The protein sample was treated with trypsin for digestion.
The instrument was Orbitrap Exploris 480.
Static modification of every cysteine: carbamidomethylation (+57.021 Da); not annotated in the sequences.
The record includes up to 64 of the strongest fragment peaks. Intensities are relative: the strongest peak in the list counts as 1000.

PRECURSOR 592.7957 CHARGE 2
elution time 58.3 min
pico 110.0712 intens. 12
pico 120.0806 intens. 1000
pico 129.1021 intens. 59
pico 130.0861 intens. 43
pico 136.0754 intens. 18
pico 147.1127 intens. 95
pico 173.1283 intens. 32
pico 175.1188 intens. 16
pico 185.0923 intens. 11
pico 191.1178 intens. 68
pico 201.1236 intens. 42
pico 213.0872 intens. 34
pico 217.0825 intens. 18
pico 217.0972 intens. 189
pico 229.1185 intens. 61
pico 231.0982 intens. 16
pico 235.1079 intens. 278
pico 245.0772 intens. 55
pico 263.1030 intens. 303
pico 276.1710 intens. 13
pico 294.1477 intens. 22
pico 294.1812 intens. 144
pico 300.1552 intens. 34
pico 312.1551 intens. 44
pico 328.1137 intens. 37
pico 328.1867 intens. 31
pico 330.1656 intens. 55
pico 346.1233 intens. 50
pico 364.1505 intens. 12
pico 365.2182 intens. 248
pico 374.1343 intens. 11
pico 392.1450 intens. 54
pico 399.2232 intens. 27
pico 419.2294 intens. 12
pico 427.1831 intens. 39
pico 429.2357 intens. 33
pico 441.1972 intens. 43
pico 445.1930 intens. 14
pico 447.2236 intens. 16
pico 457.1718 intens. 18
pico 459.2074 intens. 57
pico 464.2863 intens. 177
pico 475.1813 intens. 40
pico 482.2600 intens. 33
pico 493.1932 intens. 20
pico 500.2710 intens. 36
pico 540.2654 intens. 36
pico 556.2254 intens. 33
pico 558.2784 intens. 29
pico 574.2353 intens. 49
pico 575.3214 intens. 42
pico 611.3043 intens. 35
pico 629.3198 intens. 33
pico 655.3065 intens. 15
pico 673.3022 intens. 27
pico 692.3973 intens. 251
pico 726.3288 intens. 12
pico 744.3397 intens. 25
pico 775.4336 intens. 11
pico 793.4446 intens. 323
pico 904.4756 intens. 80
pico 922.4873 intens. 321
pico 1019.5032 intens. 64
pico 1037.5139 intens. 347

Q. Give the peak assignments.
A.
147.1127: y1 +K
294.1812: y2 +F
365.2182: y3 +A
464.2863: y4 +V
692.3973: y6 +VE
793.4446: y7 +T
922.4873: y8 +E
1037.5139: y9 +D
263.1030: b2 +FD
392.1450: b3 +E
493.1932: b4 +T
129.1021: y1-H2O
130.0861: y1-NH3
276.1710: y2-H2O
575.3214: y5-H2O
775.4336: y7-H2O
904.4756: y8-H2O
1019.5032: y9-H2O
374.1343: b3-H2O
475.1813: b4-H2O
235.1079: a2
364.1505: a3
173.1283: internal-TV-CO
201.1236: internal-TV
213.0872: internal-ET-H2O
217.0825: internal-DE-CO
229.1185: internal-VE
231.0982: internal-ET
245.0772: internal-DE
300.1552: internal-EVA
312.1551: internal-ETV-H2O
328.1137: internal-DET-H2O
328.1867: internal-VEV
330.1656: internal-ETV
346.1233: internal-DET
399.2232: internal-VEVA
429.2357: internal-TVEV
445.1930: internal-DETV
447.2236: internal-EVAF
459.2074: internal-ETVE
120.0806: F immonium

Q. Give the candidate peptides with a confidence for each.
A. FDETVEVAFK (0.99)

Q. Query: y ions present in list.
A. y1, y2, y3, y4, y6, y7, y8 and y9.

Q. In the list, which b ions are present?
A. b2, b3 and b4.

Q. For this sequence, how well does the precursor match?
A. m/z (calc) = 592.7953; error = +0.6 ppm.